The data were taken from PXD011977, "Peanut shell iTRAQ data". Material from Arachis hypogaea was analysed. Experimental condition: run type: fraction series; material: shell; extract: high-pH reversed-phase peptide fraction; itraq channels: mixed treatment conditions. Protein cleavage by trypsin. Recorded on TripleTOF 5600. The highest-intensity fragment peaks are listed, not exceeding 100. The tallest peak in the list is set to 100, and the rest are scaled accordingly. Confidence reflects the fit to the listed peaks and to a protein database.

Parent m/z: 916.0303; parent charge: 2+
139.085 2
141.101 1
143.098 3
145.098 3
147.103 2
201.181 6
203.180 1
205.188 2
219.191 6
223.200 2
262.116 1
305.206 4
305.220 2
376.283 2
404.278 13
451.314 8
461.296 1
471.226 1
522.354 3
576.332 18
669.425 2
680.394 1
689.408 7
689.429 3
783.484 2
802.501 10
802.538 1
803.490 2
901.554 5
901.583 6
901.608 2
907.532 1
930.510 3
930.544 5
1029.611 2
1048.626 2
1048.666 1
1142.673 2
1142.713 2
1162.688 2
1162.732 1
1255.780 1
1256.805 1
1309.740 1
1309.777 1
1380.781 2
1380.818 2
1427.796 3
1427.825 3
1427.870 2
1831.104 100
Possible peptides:
  [iTRAQ8plex]-VGDILVFNFAK[iTRAQ8plex] - 0.99
Intensity explained: 35%
Bonds covered: 10 of 10
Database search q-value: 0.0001
Residues whose order the peaks leave open: none
Peak annotations:
451.314 y1 +K[iTRAQ8plex]
522.354 y2 +A
669.425 y3 +F
930.544 y5 +FN
1029.611 y6 +V
1142.673 y7 +L
1255.780 y8 +I
1427.825 y10 +GD
404.278 b1 +[iTRAQ8plex]-V
461.296 b2 +G
576.332 b3 +D
689.408 b4 +I
802.501 b5 +L
901.554 b6 +V
1048.626 b7 +F
1162.688 b8 +N
1309.740 b9 +F
1380.781 b10 +A
376.283 a1
907.532 precursor-NH3 2+